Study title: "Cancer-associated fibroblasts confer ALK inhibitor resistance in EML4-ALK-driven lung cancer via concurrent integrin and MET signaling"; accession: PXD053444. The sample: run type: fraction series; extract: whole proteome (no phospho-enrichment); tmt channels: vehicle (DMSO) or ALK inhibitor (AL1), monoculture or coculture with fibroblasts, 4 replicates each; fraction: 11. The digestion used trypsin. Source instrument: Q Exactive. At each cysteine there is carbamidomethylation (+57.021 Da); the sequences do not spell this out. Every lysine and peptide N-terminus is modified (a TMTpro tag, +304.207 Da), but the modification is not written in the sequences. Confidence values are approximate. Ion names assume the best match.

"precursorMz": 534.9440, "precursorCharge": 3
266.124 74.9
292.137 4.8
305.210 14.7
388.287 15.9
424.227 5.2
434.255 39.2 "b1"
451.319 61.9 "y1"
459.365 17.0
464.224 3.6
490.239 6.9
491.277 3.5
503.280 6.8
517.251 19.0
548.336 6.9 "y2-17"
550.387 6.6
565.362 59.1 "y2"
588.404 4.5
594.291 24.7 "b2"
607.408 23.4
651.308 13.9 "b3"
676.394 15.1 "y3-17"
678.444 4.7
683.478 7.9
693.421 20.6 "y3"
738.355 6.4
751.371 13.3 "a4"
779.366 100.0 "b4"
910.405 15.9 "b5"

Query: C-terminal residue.
Lysine [K].

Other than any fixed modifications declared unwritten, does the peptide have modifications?
No, none to report.

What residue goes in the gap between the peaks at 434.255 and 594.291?
The residue mass of cysteine (C) with carbamidomethylation is 160.031, which matches the gap of 160.036.

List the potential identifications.
ECGQMQNK [secure, 99%]

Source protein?
UBX domain-containing protein 7 (UBXN7, O94888), residues 159 to 166.

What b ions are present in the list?
b1, b2, b3, b4 and b5.

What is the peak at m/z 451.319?
m/z: 451.319 | Ion: y1 | Description: the last residue (K), charge 1+